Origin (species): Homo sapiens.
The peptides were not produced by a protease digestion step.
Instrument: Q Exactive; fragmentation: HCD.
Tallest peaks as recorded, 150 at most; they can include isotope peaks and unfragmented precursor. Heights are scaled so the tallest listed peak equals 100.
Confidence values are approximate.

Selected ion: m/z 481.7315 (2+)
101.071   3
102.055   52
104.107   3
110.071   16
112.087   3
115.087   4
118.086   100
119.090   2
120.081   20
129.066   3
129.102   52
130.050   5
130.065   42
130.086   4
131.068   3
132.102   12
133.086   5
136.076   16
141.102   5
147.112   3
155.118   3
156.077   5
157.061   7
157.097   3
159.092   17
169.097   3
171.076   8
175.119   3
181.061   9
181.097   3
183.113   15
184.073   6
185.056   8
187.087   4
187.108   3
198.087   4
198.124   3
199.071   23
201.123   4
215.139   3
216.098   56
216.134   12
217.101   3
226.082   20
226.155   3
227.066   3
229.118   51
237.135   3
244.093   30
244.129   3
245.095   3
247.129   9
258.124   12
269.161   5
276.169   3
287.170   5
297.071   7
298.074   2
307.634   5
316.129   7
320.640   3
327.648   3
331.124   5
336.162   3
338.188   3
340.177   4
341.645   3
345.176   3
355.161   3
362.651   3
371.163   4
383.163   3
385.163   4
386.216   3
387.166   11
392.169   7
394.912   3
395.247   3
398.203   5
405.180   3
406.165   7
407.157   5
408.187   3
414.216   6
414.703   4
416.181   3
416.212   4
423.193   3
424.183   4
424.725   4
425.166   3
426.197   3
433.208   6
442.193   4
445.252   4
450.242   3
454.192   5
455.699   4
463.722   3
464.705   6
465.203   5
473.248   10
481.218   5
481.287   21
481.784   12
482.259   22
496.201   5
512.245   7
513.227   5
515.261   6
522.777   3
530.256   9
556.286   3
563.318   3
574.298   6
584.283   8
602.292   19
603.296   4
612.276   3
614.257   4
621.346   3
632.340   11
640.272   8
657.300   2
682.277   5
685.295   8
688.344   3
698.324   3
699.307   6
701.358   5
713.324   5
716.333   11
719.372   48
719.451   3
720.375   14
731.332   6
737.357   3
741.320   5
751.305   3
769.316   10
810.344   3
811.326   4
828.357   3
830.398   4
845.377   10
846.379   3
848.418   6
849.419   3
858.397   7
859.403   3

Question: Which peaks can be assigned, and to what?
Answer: 118.086 y1+; 247.129 y2+; 433.208 y3+; 632.340 y5+; 719.372 y6+; 848.418 y7+; 244.093 b2+; 331.124 b3+; 530.256 b5+; 716.333 b6+; 845.377 b7+; 423.193 b7++; 229.118 y2-H2O+; 701.358 y6-H2O+; 830.398 y7-H2O+; 226.082 b2-H2O+; 227.066 b2-NH3+; 442.193 b4-NH3+; 512.245 b5-H2O+; 513.227 b5-NH3+; 698.324 b6-H2O+; 699.307 b6-NH3+; 828.357 b7-NH3+; 216.098 a2+; 688.344 a6+; 198.124 internal SK-H2O; 216.134 internal SK; 258.124 internal AW; 269.161 internal SKA-H2O; 287.170 internal SKA; 316.129 internal WE; 345.176 internal ESK; 386.216 internal KAW; 387.166 internal AWE; 416.212 internal ESKA; 473.248 internal SKAW; 515.261 internal KAWE; 102.055 imm E; 159.092 imm W; 119.090 y1+ isotope; 217.101 a2+ isotope; 245.095 b2+ isotope; 720.375 y6+ isotope; 846.379 b7+ isotope; 849.419 y7+ isotope

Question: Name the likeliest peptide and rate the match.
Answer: NESKAWEV, 0.99

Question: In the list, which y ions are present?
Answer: y1, y2, y3, y5, y6 and y7.

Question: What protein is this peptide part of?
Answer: Coatomer subunit alpha (COPA, P53621), residues 235 to 242.